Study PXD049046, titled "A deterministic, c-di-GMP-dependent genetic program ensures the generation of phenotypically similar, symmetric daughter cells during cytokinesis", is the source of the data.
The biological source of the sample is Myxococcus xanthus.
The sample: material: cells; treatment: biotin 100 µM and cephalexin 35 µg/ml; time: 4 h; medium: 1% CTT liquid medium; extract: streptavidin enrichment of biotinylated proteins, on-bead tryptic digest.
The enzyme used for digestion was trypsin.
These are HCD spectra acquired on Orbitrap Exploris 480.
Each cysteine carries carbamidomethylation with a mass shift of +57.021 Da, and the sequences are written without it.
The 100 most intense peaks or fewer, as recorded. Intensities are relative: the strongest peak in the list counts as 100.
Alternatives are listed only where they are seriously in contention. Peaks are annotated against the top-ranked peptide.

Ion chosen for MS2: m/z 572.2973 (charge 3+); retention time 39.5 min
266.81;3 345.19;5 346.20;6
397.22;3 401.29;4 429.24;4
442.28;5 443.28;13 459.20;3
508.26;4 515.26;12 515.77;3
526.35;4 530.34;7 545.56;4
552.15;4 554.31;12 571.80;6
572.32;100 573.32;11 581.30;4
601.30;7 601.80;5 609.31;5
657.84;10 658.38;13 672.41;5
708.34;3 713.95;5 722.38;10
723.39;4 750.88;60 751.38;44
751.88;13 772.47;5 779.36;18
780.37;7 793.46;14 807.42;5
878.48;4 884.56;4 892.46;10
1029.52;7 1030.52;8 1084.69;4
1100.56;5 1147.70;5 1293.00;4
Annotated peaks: y4 at 508.26, y6 +EA at 708.34, y7 +A at 779.36, y8 +L at 892.46, y9 +H at 1029.52, y9++ at 515.26, y10 +A at 1100.56, y11++ +T at 601.30, y12++ +L at 657.84, y13++ +E at 722.38, y14++ +G at 750.88, y15++ +L at 807.42, y9++ 13C at 515.77, y11++ 13C at 601.80, y14++ 13C at 751.38, y7 13C at 780.37, y9 13C at 1030.52
First choice: TLGELTAHLAEAFADR (prob. 99%)
Chemical formula: C75H119N21O25
Monoisotopic mass: 1713.8686 Da
Precursor mass error: +0.9 ppm
Matched intensity: 43%
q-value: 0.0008
Source protein: Non-ribosomal peptide synthase/polyketide synthase Ta1 (MXAN_3935, Q1D5F8)
Protein positions: 8083-8098
Protein's organism: Myxococcus xanthus